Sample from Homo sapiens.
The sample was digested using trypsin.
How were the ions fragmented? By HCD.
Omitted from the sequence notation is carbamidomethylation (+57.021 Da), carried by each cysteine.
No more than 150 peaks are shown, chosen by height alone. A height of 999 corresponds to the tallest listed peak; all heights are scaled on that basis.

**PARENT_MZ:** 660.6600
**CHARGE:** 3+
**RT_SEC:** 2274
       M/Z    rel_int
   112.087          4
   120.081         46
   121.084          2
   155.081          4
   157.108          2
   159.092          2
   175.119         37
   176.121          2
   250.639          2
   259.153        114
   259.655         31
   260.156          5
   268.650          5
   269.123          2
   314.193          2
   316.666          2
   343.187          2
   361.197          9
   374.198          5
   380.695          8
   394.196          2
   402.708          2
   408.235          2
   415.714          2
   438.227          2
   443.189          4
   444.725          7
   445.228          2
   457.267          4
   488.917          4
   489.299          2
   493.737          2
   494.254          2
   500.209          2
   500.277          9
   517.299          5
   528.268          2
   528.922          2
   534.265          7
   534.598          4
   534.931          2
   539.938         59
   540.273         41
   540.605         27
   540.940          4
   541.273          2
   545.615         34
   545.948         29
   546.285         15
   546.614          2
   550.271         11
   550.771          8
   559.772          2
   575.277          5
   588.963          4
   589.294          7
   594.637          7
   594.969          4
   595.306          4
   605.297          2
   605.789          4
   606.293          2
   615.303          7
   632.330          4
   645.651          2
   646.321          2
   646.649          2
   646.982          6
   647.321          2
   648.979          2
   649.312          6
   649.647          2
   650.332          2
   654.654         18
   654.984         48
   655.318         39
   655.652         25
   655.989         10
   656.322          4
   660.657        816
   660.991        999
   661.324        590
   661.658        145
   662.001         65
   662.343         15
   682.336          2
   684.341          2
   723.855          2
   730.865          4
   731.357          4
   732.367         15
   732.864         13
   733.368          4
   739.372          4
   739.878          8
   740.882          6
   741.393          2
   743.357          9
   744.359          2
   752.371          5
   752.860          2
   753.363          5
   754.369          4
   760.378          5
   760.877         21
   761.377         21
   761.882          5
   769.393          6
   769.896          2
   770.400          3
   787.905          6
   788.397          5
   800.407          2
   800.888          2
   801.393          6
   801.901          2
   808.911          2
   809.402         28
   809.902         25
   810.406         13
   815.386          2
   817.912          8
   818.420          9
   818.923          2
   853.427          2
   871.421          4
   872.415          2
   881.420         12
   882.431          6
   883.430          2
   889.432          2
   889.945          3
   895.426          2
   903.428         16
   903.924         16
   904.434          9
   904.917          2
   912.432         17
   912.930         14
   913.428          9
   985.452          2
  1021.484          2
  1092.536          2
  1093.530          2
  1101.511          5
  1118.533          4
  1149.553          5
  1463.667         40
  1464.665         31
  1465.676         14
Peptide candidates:
  [Gln->pyro-Glu]-QSFPGPRQPNGAQDWRR: confident, 99%
Molecular formula: C86H126N30O25; Theoretical neutral mass: 1978.9510 Da; Precursor error: +3.6 ppm; Cleavages seen: 12 of 16; Species: Homo sapiens; Measured neutral mass: 1978.958 Da; Residues whose order the peaks leave open: Q1-S2, P6-R7, P9-N10, W15-R16
Annotated peaks:
* 112.087 = imm(R-NH3)
* 120.081 = imm(F)
* 121.084 = imm(F) isotope
* 155.081 = PG internal
* 157.108 = y1-H2O
* 159.092 = imm(W)
* 175.119 = y1
* 176.121 = y1 isotope
* 250.639 = y3-NH3 2+
* 259.153 = y3 2+
* 259.655 = y3 2+ isotope
* 260.156 = y3 2+ 2nd isotope
* 269.123 = PNG internal
* 314.193 = y2-NH3
* 316.666 = y4 2+
* 343.187 = WR internal
* 380.695 = y5 2+
* 408.235 = PGPR internal
* 443.189 = b4
* 444.725 = y7 2+
* 445.228 = y7 2+ isotope
* 500.209 = b5
* 500.277 = y3-NH3
* 517.299 = y3
* 545.615 = y14 3+
* 545.948 = y14 3+ isotope
* 546.285 = y14 3+ 2nd isotope
* 546.614 = y14 3+ 3rd isotope
* 550.271 = y9 2+
* 550.771 = y9 2+ isotope
* 575.277 = b11 2+
* 594.637 = y15 3+
* 594.969 = y15 3+ isotope
* 595.306 = y15 3+ 2nd isotope
* 605.297 = y10-H2O 2+
* 605.789 = y10-NH3 2+
* 606.293 = y10-NH3 2+ isotope
* 615.303 = y4-NH3
* 632.330 = y4
* 650.332 = PRQPNG internal
* 654.654 = parent-H2O 3+
* 654.984 = parent-NH3 3+
* 655.318 = parent-NH3 3+ isotope
* 655.652 = parent-NH3 3+ 2nd isotope
* 655.989 = parent-NH3 3+ 3rd isotope
* 660.657 = parent 3+
* 660.991 = parent 3+ isotope
* 661.324 = parent 3+ 2nd isotope
* 661.658 = parent 3+ 3rd isotope
* 732.367 = y12-NH3 2+
* 732.864 = y12-NH3 2+ isotope
* 733.368 = y12-NH3 2+ 2nd isotope
* 743.357 = y5-NH3
* 744.359 = y5-NH3 isotope
* 753.363 = b7
* 754.369 = b7 isotope
* 760.378 = y5
* 760.877 = y13-NH3 2+
* 761.377 = y13-NH3 2+ isotope
* 761.882 = y13-NH3 2+ 2nd isotope
* 769.393 = y13 2+
* 769.896 = y13 2+ isotope
* 770.400 = y13 2+ 2nd isotope
* 808.911 = y14-H2O 2+
* 809.402 = y14-NH3 2+
* 809.902 = y14-NH3 2+ isotope
* 810.406 = y14-NH3 2+ 2nd isotope
* 817.912 = y14 2+
* 818.420 = y14 2+ isotope
* 818.923 = y14 2+ 2nd isotope
* 853.427 = a8
* 871.421 = y7-NH3
* 881.420 = b8
* 882.431 = b8 isotope
* 883.430 = b8 2nd isotope
* 903.428 = b16 2+
* 903.924 = b16 2+ isotope
* 985.452 = y8-NH3
* 1092.536 = b10
* 1093.530 = b10 isotope
* 1149.553 = b11
* 1463.667 = b14
* 1464.665 = b14 isotope
* 1465.676 = b14 2nd isotope